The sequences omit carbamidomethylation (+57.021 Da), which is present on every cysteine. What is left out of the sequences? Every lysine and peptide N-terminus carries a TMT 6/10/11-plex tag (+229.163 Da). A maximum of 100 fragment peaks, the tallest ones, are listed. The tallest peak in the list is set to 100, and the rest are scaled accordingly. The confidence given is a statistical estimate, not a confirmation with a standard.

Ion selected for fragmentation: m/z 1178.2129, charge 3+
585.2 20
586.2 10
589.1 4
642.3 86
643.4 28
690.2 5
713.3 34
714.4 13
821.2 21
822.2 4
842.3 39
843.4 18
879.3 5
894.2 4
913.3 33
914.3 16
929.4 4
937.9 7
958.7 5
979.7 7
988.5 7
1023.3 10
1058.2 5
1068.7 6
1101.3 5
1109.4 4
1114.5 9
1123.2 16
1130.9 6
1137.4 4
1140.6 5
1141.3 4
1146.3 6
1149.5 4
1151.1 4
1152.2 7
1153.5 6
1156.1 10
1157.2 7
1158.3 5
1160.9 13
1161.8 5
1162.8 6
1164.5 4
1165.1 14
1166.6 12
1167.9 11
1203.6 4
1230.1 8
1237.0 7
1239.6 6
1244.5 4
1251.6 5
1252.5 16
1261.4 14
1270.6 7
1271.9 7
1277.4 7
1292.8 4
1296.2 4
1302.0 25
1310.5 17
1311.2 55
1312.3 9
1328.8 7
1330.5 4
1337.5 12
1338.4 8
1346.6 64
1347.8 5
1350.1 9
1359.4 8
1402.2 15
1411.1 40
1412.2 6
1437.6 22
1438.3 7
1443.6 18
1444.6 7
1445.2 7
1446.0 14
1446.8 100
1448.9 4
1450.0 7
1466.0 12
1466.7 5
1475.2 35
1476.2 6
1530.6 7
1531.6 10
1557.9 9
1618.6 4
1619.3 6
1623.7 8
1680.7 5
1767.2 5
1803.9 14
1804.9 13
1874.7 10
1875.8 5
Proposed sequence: ACQTMGTGM[+15.9949]M[+15.9949]LSSWATSSIEEVAEAGPEALR [0.55] or ACQTM[+15.9949]GTGM[+15.9949]MLSSWATSSIEEVAEAGPEALR [0.25] or ACQTM[+15.9949]GTGMM[+15.9949]LSSWATSSIEEVAEAGPEALR [0.15]
The site of the modification is ambiguous.
Organism: Mus musculus
Fragment assignments for the first candidate: y5 (585.2), y6 (642.3), y7 (713.3), y8 (842.3), y9 (913.3), y12 (1270.6), y15 (1557.9), y18++ (958.7), b4 (690.2), b5 (821.2), b10 (1330.5), b11 (1443.6), b12 (1530.6), b14 (1803.9), b15 (1874.7), b15++ (937.9), b16++ (988.5), b21++ (1261.4), b22++ (1310.5), b23++ (1346.6), b24++ (1411.1), b25++ (1446.0), b19-H2O++ (1123.2), y22-H2O++ or b9-NH3 (1166.6), y5 isotope (586.2), y6 isotope (643.4), y7 isotope (714.4), b5 isotope (822.2), y8 isotope (843.4), y9 isotope (914.3), b11 isotope (1444.6), b14 isotope (1804.9), b15 isotope (1875.8)

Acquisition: The sample originates from Mus musculus. Sample details: material: liver; strain: Collaborative Cross inbred strains (mixed); mixed: 10 Collaborative Cross mice of both sexes plus pooled reference channel. Digest: trypsin. The fragmentation method was CID, and the measurements were made on Orbitrap Fusion Lumos. MS2 resolution: low (0.5 m/z tolerance).